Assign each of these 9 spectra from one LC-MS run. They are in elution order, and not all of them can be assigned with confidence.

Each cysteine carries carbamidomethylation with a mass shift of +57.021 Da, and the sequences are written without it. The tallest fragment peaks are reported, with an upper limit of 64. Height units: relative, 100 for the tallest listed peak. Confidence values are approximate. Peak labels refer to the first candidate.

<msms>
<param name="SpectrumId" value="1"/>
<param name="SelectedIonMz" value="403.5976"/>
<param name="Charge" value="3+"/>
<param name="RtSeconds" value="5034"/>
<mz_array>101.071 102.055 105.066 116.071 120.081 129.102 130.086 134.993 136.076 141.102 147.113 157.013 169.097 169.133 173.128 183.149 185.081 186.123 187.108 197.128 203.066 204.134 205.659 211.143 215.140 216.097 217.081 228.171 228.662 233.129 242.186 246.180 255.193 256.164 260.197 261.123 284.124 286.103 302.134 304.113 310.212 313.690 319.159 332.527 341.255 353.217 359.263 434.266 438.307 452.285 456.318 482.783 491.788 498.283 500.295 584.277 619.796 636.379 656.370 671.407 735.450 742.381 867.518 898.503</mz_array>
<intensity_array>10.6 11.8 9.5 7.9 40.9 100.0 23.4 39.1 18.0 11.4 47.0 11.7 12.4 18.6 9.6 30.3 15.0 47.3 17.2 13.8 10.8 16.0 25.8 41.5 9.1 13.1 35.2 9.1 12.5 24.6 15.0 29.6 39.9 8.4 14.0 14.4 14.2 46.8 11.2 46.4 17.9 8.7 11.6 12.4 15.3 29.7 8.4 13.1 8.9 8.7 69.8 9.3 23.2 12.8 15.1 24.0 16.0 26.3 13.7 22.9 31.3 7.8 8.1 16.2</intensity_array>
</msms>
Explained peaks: y1+ +K 147.113, y2+ +V 246.180, y3+ +I 359.263, y4+ +P 456.318, y4++ 228.662, y6+ +SQ 671.407, y8+ +PV 867.518, y8++ 434.266, b2+ +IK 242.186, b3+ +V 341.255, b4+ +P 438.307, y1-H2O+ 129.102, y1-NH3+ 130.086, y2-H2O+ 228.171, b4-NH3++ 211.143, int PIV 310.212, imm. Q 101.071
Top hit: IKVPVSQPIVK with an M+1 precursor, secure

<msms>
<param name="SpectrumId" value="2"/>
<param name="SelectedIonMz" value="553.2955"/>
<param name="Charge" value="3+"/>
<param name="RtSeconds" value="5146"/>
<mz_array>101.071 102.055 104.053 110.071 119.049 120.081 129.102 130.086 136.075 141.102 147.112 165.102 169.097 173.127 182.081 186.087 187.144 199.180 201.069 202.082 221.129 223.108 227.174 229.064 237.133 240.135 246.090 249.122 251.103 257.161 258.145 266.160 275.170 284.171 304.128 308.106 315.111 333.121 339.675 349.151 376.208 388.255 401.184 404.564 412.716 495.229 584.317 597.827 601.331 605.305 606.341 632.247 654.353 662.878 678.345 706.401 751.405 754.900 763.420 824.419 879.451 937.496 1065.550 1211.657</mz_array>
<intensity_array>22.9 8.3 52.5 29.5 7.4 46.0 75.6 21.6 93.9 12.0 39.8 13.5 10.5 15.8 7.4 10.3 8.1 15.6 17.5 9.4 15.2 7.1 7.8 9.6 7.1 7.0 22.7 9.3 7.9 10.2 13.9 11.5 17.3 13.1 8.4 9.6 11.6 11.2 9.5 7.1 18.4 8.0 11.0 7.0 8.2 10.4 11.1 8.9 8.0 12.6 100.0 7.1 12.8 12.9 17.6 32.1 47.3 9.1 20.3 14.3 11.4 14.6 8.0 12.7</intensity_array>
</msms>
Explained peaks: y1+ +K 147.112, y2+ +Q 275.170, y3+ +I 388.255, y10+ 1211.657, y10++ 606.341, y11++ +L 662.878, y12++ +S 706.401, y13++ +N 763.420, b2+ +MN 246.090, b3+ +S 333.121, y1-H2O+ 129.102, y1-NH3+ 130.086, y2-H2O+ 257.161, y2-NH3+ 258.145, y10-NH3++ 597.827, y13-NH3++ 754.900, b2-NH3+ 229.064, b3-H2O+ 315.111, imm. Q 101.071, imm. E 102.055, imm. M 104.053
Top hit: MNSLPAERIQEIQK with an M+1 precursor, secure

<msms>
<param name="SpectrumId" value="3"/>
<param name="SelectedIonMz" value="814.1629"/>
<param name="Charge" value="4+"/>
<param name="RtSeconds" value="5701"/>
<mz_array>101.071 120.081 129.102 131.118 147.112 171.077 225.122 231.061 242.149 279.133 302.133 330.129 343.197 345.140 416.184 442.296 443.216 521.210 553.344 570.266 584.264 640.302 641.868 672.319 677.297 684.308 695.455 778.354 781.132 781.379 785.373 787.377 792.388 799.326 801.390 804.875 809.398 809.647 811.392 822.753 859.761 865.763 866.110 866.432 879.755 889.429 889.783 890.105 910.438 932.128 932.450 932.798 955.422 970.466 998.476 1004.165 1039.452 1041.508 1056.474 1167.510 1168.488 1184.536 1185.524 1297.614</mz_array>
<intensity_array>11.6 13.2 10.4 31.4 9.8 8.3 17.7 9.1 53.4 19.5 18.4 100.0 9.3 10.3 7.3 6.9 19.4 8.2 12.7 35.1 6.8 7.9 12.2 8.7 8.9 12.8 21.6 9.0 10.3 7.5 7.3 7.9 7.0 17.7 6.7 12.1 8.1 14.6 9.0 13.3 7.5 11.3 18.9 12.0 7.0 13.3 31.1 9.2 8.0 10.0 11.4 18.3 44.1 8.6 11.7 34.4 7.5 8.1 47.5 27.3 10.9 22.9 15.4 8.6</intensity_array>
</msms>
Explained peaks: y1+ +K 147.112, y4+ +PVV 442.296, y6+ +PR 695.455, y11++ 641.868, y22+++ 822.753, y23+++ +E 865.763, y25+++ +QA 932.128, y26+++ +D 970.466, y27+++ +T 1004.165, b2+ +LQ 242.149, b3+ +T 343.197, y1-H2O+ 129.102, b2-NH3+ 225.122, b6-NH3+ 640.302, parent-NH3++++ 809.398, int QTD 345.140, int PQWGT 570.266, imm. Q 101.071, imm. F 120.081, parent-NH3++++ M+1 809.647
Top hit: LQTDQAEASRPQWGTQGDFTTTHPRPVVK with an M+2 precursor, probable

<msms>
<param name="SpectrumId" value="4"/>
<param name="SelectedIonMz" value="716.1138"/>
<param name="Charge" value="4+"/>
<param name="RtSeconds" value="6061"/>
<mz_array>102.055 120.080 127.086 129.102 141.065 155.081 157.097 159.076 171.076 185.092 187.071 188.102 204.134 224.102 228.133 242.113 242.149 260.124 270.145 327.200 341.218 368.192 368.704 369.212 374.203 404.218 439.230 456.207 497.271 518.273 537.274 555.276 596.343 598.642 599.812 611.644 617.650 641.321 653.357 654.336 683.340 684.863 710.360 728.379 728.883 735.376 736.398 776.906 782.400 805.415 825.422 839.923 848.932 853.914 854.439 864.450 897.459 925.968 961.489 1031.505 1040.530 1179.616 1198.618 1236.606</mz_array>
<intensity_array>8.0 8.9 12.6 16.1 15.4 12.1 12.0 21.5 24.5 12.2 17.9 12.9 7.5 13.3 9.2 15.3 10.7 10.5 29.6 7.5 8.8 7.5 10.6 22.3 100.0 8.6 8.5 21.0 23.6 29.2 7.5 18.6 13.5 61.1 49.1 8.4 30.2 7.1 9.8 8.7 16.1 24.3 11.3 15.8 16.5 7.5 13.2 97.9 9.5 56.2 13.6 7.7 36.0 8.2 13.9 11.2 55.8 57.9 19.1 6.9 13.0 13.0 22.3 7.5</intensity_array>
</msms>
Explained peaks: y2+ +GK 204.134, y4+ +P(ox)G 374.203, y13+ 1198.618, y13++ 599.812, y15++ +GL 684.863, y16++ +S 728.379, y17++ +P 776.906, y17+++ 518.273, y18++ +G 805.415, y19++ +S 848.932, y20++ +P 897.459, y20+++ 598.642, y21++ +G 925.968, y21+++ 617.650, y22++ +A 961.489, y24++ +GT 1040.530, b2+ +GE 187.071, b5+ +P(ox)GV 456.207, b6+ +V 555.276, b8+ +GA 683.340, b9+ +V 782.400, y1-H2O+ 129.102, y19-H2O++ 839.923, a2+ 159.076, int GP-CO 127.086, int GP 155.081, int GV 157.097, int P(ox)G 171.076, int PS 185.092, int GPS-H2O 224.102, int VGA 228.133, int GPS 242.113, int AGI 242.149, int P(ox)GV 270.145, int VVGA 327.200, int P(ox)GVV 369.212, int P(ox)GVVGA 497.271, imm. E 102.055, y16++ M+1 728.883
Top hit: GEP(ox)GVVGAVGTAGPSGPSGLP(ox)GERGAAGIP(ox)GGK, favoured

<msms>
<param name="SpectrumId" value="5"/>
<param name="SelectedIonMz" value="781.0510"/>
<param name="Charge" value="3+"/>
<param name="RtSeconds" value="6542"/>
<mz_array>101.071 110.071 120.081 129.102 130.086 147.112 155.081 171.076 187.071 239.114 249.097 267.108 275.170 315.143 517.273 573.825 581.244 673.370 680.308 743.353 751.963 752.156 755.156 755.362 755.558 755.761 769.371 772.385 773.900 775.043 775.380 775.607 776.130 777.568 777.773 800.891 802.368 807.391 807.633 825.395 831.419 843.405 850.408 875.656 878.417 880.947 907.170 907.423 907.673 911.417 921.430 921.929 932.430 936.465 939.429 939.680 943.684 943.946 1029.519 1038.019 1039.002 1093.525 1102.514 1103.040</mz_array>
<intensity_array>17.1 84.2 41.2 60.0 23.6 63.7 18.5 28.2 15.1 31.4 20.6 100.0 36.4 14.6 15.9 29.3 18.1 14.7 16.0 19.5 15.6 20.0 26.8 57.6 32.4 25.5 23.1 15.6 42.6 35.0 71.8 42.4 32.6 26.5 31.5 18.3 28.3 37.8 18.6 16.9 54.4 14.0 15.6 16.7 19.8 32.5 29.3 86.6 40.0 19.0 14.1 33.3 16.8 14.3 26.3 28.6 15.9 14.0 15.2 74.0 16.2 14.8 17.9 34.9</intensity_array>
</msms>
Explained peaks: y1+ +K 147.112, y10++ 573.825, y14++ 773.900, y15++ +N(deam) 831.419, y16++ +V 880.947, y18++ +WQ 1038.019, b2+ +HE 267.108, b4+ +WQ 581.244, b5+ +V 680.308, y1-H2O+ 129.102, y1-NH3+ 130.086, y17-NH3++ 936.465, y18-NH3++ 1029.519, y19-H2O++ 1093.525, b2-H2O+ 249.097, b16-H2O++ 939.429, a2+ 239.114, parent-H2O+++ 775.043, parent-NH3+++ 775.380, imm. Q 101.071, imm. H 110.071
Top hit: HEWQVN(deam)GLDDIKDRSTLGEK, probable

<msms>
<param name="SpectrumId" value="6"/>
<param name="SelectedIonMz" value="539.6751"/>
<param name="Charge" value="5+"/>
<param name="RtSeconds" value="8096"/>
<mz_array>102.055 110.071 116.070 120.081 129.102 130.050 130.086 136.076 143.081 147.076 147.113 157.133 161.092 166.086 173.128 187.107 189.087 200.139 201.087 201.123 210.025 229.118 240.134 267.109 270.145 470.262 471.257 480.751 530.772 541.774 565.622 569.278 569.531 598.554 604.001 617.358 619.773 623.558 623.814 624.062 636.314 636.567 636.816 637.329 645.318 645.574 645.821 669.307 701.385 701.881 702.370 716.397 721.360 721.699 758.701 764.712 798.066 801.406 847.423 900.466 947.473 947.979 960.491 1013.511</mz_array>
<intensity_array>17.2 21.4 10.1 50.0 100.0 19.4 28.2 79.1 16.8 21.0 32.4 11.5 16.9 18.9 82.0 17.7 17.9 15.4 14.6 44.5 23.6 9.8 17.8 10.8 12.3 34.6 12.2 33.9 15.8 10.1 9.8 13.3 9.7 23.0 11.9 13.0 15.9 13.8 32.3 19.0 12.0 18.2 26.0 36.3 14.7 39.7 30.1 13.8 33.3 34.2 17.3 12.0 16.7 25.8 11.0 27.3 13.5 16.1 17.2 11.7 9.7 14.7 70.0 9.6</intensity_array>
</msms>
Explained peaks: y1+ +K 147.113, y7+ 960.491, y7++ 480.751, y10++ +EAI 637.329, y11++ +K 701.385, y13++ +YE 847.423, y15++ +TV 947.473, y17+++ +HM 721.360, b2+ +LS 201.123, y1-H2O+ 129.102, y1-NH3+ 130.086, y2-NH3++ 147.076, a2+ 173.128, imm. E 102.055, imm. H 110.071, imm. F 120.081, imm. Y 136.076, y11++ M+1 701.881, y17+++ M+1 721.699, y15++ M+1 947.979
Top hit: LSTVEHMTVYEKEAIPSRFYYK with an M+3 precursor, probable

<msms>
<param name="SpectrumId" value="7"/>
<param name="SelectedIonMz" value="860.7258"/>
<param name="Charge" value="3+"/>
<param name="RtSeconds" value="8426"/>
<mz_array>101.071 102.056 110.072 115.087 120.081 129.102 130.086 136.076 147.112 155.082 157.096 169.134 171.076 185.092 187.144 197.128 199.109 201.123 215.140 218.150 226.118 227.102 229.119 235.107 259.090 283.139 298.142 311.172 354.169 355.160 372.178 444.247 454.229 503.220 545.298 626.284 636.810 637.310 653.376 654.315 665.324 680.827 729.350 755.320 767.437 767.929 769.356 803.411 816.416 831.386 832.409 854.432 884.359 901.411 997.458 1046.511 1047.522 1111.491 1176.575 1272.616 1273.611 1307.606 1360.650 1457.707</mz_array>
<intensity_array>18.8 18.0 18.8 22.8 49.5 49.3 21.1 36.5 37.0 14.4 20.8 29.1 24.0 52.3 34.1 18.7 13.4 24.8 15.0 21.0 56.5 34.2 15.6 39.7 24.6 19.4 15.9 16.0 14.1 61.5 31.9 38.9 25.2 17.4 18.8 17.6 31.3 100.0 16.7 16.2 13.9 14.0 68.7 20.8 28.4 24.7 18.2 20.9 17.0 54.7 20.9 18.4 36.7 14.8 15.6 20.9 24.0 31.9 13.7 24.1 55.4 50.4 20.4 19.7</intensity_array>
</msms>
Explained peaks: y1+ +K 147.112, y3++ +YS 199.109, y4+ +G 454.229, y6+ +GD 626.284, y7+ +E 755.320, y8+ +E 884.359, y9+ +I 997.458, y10+ +N 1111.491, y12+ +PV 1307.606, y12++ 654.315, y15++ +PQE 831.386, b2+ +EE 259.090, b3+ +I 372.178, b4+ +M 503.220, y1-H2O+ 129.102, y1-NH3+ 130.086, b3-H2O+ 354.169, b7-H2O+ 769.356, a1+ 102.056, int PVN 311.172, int PQE 355.160, int PQEPVN 665.324, imm. Q 101.071, imm. Y 136.076
Top hit: EEIMVQGMPQEPVNIEEGDGYSK with an M+1 precursor, secure

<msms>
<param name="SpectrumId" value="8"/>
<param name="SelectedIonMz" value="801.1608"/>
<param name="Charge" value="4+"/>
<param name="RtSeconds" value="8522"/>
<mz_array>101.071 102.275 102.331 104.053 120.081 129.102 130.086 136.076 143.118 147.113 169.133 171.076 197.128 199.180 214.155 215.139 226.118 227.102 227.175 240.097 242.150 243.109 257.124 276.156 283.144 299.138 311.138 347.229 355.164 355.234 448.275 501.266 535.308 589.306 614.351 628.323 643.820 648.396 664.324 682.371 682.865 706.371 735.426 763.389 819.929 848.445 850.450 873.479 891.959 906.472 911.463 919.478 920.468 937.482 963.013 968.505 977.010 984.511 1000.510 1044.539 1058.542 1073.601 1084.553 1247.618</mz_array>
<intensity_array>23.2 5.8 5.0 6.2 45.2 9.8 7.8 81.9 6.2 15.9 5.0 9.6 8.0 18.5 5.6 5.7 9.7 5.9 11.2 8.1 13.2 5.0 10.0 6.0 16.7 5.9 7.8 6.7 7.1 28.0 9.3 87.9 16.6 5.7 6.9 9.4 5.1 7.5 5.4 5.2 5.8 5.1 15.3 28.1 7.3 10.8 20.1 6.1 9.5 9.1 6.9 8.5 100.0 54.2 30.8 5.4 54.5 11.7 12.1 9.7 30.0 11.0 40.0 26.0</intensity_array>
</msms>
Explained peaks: y1+ +K 147.113, y3+ +SI 347.229, y4+ +T 448.275, y5+ +S 535.308, y6+ +L 648.396, y7+ +S 735.426, y8+ +D 850.450, y9+ +S 937.482, y10+ +F 1084.553, y11+ +Y 1247.618, b11++ 628.323, b13++ +VG 706.371, b14++ +N 763.389, b15++ +L 819.929, b16++ +G 848.445, b17++ +S 891.959, b18++ +G 920.468, b19++ +I 977.010, b20++ +Y 1058.542, y1-H2O+ 129.102, y1-NH3+ 130.086, y9-H2O+ 919.478, b18-H2O++ 911.463, b19-NH3++ 968.505, int YF-CO 283.144, int YF 311.138, imm. Q 101.071, imm. F 120.081, imm. Y 136.076
Top hit: VVEDRGVQRTDVGNLGSGIYFSDSLSTSIK with an M+2 precursor, secure

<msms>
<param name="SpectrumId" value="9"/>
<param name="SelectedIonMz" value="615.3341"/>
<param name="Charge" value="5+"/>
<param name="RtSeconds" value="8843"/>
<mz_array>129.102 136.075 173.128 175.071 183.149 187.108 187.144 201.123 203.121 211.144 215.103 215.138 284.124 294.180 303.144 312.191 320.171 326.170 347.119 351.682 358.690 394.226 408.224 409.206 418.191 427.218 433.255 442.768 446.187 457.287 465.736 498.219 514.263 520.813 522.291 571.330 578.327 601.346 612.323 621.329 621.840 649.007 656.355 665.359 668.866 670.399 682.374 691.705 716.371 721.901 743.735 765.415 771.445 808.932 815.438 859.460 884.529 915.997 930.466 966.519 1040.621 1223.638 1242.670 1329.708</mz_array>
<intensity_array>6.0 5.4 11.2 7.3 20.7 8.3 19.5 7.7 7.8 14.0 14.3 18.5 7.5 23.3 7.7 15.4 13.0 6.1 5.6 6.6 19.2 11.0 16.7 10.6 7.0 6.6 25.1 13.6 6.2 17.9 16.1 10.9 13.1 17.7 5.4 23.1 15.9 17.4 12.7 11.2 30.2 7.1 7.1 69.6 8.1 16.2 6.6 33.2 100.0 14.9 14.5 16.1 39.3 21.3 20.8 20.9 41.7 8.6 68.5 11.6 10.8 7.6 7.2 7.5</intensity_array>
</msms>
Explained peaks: y4+ 457.287, y5+ +N 571.330, y6+ +V 670.399, y7+ +T 771.445, y8+ +L 884.529, y8++ 442.768, y10+ +GV 1040.621, y10++ 520.813, y11++ +D 578.327, y12+ +S 1242.670, y12++ 621.840, y13+ +S 1329.708, y13++ 665.359, y14++ +L 721.901, y15++ +S 765.415, y16++ +S 808.932, y17++ +T 859.460, y18++ +I 915.997, y19++ +T 966.519, y20+++ +L 682.374, b2+ +YR 320.171, b3+ +I 433.255, b5+ +PA 601.346, b6+ +D 716.371, b6++ 358.690, b7+ +V 815.438, b7++ 408.224, b8+ +D 930.466, b8++ 465.736, b9++ +P 514.263, b11++ +LT 621.329, y1-H2O+ 129.102, y13-H2O++ 656.355, b2-NH3+ 303.144, b11-H2O+ 1223.638, b11-H2O++ 612.323, b12-H2O++ 668.866, int SL-CO 173.128, int SS 175.071, int IP-CO 183.149, int DV-CO 187.108, int LT-CO 187.144, int SL 201.123, int IP 211.144, int DV 215.103, int LT 215.138, int PAD 284.124, int PLT-H2O 294.180, int PLT 312.191, int DPL 326.170, int SSDG 347.119, int DPLT 427.218, int PADVD 498.219, imm. Y 136.075
Top hit: YRIPADVDPLTITSSLSSDGVLTVNGPRK with an M+1 precursor, secure

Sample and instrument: Sample origin: Homo sapiens. Experimental condition: material: brain; extract: sarkosyl-insoluble fraction; method: label-free LC-MS/MS, Q Exactive Plus. The peptides come from proteins digested with trypsin. Dissociation method: HCD.